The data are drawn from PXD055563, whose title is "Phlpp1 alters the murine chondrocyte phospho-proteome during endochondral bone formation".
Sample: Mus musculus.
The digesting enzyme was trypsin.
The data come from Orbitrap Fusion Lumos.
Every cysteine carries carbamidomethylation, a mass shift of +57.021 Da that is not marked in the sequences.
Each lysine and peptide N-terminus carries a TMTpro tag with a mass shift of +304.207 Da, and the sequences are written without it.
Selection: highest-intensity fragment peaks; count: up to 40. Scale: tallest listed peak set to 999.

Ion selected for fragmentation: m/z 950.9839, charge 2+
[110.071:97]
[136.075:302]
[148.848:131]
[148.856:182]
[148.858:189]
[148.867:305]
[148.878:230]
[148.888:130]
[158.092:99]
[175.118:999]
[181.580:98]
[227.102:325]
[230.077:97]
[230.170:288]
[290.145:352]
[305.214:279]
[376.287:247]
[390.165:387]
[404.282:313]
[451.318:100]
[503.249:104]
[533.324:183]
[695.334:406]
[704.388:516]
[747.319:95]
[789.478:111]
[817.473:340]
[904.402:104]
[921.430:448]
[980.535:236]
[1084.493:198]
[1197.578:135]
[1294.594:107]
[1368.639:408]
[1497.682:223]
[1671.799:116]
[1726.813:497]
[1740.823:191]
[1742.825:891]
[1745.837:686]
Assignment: VEGNLYPEYLEDR 0.99
Mods: only the fixed ones | Molecular formula: C79[13C]7H130N18[15N]2O28 | Theoretical neutral mass: 1899.9539 Da | Error: -0.3 ppm | Bonds covered: 8 of 12 | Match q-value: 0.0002 | Neutral mass: 1899.953 Da | Order taken from the database: G3-N4, P7-E8, Y9-E11
Marked peaks: {"y1": 175.118, "y2": 290.145, "y5": 695.334, "y7": 921.430, "y8": 1084.493, "y9": 1197.578, "y11": 1368.639, "y12": 1497.682, "b1": 404.282, "b2": 533.324, "b4": 704.388, "b5": 817.473, "b6": 980.535, "y1-17": 158.092, "y7-17": 904.402, "y10-17": 1294.594, "a1": 376.287, "a5": 789.478, "PE internal": 227.102, "YPE internal": 390.165, "LYPE internal": 503.249, "PEYLED internal": 747.319, "Imm-Y": 136.075, "intact tag": 305.214}